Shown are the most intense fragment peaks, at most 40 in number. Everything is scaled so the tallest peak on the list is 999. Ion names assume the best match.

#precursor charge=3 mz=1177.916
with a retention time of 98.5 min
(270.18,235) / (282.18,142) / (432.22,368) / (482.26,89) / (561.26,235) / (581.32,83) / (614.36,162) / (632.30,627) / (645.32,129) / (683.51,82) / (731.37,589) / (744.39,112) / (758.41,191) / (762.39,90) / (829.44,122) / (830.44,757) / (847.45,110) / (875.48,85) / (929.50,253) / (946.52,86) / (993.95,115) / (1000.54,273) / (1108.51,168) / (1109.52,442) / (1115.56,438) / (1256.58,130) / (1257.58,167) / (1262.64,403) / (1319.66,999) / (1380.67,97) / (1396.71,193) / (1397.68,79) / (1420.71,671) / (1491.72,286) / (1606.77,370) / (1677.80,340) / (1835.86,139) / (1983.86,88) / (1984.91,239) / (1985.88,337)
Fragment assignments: internal VVA = 270.18 | b3-H2O = 282.18 | y4 = 432.22 | y5 = 561.26 | b6-H2O = 581.32 | y6 = 632.30 | y7 = 731.37 | b7-H2O = 744.39 | b7 = 762.39 | y8 = 830.44 | b8 = 875.48 | y9 = 929.50 | b9 = 946.52 | y10 = 1000.54 | y11 = 1115.56 | y12 = 1262.64 | y13 = 1319.66 | y14 = 1420.71 | y15 = 1491.72 | y16 = 1606.77 | y17 = 1677.80 | y19 = 1835.86
Rank 1: VTVVAEYLASGVDQTYSAADATGFDAVVVAEGAER [0.90]
Chemical formula: C154H239N39O56
Monoisotopic mass: 3530.7053 Da
Share of listed intensity explained: 72%
Backbone bonds with an ion: 18 of 34
Protein match: Catalase (SMACR_06468, A0A8S8ZN54)
Taxon: Sordaria macrospora
Observed mass: 3530.726 Da
Order not shown by the fragments: V1-Y7, S10-Y16, S17-A18, G32-R35

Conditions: The sample originates from Sordaria macrospora. The sample: strain: R19027 (wild type); genotype: wild type; genome: PRJNA391581; material: mycelium; time: 7 days; medium: BMM liquid medium; method: trypsin digestion, pH 8. Enzymatic digestion was performed using trypsin.